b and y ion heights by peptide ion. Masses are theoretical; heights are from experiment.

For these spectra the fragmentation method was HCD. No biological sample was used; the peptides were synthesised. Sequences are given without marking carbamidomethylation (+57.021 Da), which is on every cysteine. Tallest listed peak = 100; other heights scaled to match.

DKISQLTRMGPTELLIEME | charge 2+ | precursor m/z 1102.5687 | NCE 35
	148.060  24 "y1"
	244.129  34 "b2"
	279.101  30 "y2"
	357.213  26 "b3"
	408.144  4 "y3"
	444.245  4 "b4"
	565.803  4 "b10²⁺"
	572.304  6 "b5"
	664.853  10 "b12²⁺"
	685.388  10 "b6"
	729.375  87 "b13²⁺"
	785.917  100 "b14²⁺"
	842.459  62 "b15²⁺"
	899.001  18 "b16²⁺"
	942.537  15 "b8"
	963.522  10 "b17²⁺"
	1073.577  12 "b9"
	1130.599  18 "b10"
	1328.699  3 "b12"
	1457.742  7 "b13"

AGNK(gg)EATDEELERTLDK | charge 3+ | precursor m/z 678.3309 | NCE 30
	129.066  6 "b2"
	147.113  26 "y1"
	262.140  18 "y2"
	437.753  9 "y7²⁺"
	485.247  13 "b4"
	502.275  8 "y8²⁺"
	566.796  20 "y9²⁺"
	614.289  10 "b5"
	624.309  15 "y10²⁺"
	632.373  7 "y5"
	674.833  33 "y11²⁺"
	710.352  70 "y12²⁺"
	761.415  16 "y6"
	774.873  100 "y13²⁺"
	874.499  10 "y7"
	895.942  31 "y14²⁺"
	943.940  7 "b16²⁺"
	952.963  8 "y15²⁺"
	1132.584  8 "y9"

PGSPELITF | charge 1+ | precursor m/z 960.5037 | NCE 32
	155.081  5 "b2"
	242.114  23 "b3"
	267.134  5 "y2"
	339.166  8 "b4"
	468.209  50 "b5"
	581.293  100 "b6"
	694.377  46 "b7"
	719.397  13 "y6"
	795.425  9 "b8"

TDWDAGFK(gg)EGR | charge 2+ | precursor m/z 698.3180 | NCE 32
	175.119  11 "y1"
	217.082  22 "b2"
	232.140  16 "y2"
	361.183  19 "y3"
	403.161  7 "b3"
	518.188  10 "b4"
	589.225  5 "b5"
	590.281  7 "y9²⁺"
	603.321  28 "y4"
	750.389  22 "y5"
	807.411  98 "y6"
	878.448  86 "y7"
	993.475  100 "y8"
	1179.554  24 "y9"

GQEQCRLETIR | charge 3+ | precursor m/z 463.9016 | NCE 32
	175.119  28 "y1"
	186.087  17 "b2"
	288.203  2 "y2"
	315.130  2 "b3"
	389.251  15 "y3"
	394.243  9 "y6²⁺"
	474.258  27 "y7²⁺"
	518.293  10 "y4"
	538.287  40 "y8²⁺"
	602.809  100 "y9²⁺"
	608.293  2 "b10²⁺"
	631.377  7 "y5"

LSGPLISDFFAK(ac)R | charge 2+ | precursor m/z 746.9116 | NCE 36
	175.119  10 "y1"
	201.123  2 "b2"
	258.145  2 "b3"
	345.224  3 "y2"
	355.198  12 "b4"
	416.262  6 "y3"
	468.282  6 "b5"
	563.330  9 "y4"
	618.343  1 "y10²⁺"
	710.398  40 "y5"
	825.425  17 "y6"
	912.457  100 "y7"
	1025.542  42 "y8"
	1138.625  12 "y9"
	1235.678  4 "y10"
	1292.700  5 "y11"
	1379.732  3 "y12"

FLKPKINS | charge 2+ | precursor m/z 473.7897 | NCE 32
	106.050  5 "y1"
	220.093  16 "y2"
	261.160  16 "b2"
	343.713  10 "y6²⁺"
	400.255  5 "y7²⁺"
	461.272  10 "y4"
	558.325  100 "y5"
	686.420  70 "y6"
	727.487  8 "b6"
	799.504  10 "y7"

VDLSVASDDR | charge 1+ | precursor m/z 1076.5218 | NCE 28
	175.119  38 "y1"
	290.146  49 "y2"
	328.187  2 "b3"
	405.173  3 "y3"
	415.219  4 "b4"
	492.205  2 "y4"
	514.287  2 "b5"
	563.242  3 "y5"
	585.324  2 "b6"
	662.310  2 "y6"
	749.342  2 "y7"
	862.427  100 "y8"

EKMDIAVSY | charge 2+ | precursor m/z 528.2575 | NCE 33
	182.081  95 "y1"
	258.145  8 "b2"
	269.113  100 "y2"
	344.670  1 "b6²⁺"
	368.182  2 "y3"
	389.185  4 "b3"
	504.212  9 "b4"
	617.296  9 "b5"
	688.333  19 "b6"
	787.402  13 "b7"
	874.434  5 "b8"